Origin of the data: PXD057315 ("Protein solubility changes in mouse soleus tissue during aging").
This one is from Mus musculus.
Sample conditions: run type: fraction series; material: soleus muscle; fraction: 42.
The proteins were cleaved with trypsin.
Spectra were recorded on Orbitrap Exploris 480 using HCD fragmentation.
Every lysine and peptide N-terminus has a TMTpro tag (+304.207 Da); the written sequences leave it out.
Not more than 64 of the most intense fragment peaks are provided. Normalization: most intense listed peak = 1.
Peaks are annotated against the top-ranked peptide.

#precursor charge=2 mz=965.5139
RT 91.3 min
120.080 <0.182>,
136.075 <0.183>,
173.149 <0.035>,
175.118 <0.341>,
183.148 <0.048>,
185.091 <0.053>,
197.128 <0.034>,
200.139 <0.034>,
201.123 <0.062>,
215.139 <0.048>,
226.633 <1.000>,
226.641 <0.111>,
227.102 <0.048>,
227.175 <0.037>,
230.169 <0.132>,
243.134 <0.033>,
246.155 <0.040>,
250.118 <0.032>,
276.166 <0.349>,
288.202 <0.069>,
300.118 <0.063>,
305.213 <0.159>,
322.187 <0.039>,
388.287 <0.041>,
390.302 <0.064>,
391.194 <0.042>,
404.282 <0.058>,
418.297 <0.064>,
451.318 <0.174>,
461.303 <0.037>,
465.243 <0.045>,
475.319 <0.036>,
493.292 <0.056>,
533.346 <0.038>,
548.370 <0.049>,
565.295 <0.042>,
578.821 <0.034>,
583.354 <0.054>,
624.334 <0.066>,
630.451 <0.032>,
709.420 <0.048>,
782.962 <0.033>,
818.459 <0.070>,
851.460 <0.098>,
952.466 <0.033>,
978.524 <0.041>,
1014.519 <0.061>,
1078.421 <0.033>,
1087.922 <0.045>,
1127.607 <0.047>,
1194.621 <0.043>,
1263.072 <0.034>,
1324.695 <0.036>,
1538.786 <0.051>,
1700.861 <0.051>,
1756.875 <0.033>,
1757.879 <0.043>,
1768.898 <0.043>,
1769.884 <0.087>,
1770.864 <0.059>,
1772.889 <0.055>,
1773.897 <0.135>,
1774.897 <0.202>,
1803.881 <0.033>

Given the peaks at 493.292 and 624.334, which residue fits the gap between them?
For a gap of 131.042, the match is methionine (M), with residue mass 131.040.

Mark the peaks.
175.118 y1
276.166 y2
391.194 y3
1538.786 y13
493.292 b2
624.334 b3
851.460 b5
1014.519 b6
1127.607 b7
136.075 Y immonium
305.213 tag ion

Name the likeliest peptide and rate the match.
STMINYLLGLEDTR (99%)

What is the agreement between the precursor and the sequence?
Against the calculated m/z of 965.5174, the error is -3.6 ppm.